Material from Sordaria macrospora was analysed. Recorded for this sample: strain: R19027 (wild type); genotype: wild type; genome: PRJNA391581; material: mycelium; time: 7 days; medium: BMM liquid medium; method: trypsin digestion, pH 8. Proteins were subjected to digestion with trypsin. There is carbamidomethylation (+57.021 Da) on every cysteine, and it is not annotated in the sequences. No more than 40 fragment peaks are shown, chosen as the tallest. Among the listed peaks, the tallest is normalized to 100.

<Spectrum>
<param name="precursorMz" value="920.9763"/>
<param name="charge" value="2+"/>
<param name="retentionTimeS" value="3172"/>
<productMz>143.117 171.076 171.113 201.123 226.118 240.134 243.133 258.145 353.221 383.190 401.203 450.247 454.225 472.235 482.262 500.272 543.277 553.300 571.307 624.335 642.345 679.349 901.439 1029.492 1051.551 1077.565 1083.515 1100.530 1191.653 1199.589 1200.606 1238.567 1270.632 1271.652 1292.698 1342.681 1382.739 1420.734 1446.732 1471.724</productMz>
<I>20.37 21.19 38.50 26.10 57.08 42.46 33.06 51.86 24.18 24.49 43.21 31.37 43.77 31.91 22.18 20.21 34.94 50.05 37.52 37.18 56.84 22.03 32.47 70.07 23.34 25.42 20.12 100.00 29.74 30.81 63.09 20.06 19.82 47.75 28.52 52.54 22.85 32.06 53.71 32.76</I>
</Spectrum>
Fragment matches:
  143.117 a2+
  171.113 b2+
  201.123 int. SL
  240.134 b3-H2O+
  243.133 int. LE
  258.145 b3+
  353.221 b4-H2O+
  401.203 int. ASLE
  482.262 b5-H2O+
  500.272 b5+
  553.300 b6-H2O+
  571.307 b6+
  624.335 b7-H2O+
  642.345 b7+
  901.439 y9+
  1029.492 y11+
  1077.565 b12+
  1083.515 y12-NH3+
  1100.530 y12+
  1199.589 y13+
  1270.632 y14+
Suggested sequence: VASLEAAVAGAHITQGTGST
Estimated confidence: 0.90
Runners-up: none close
Molecular formula: C77H129N23O29 | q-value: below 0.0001 | From protein: RING-type E3 ubiquitin transferase (SMACR_00086, A0A8S8ZIU7) | Position in protein: 689-708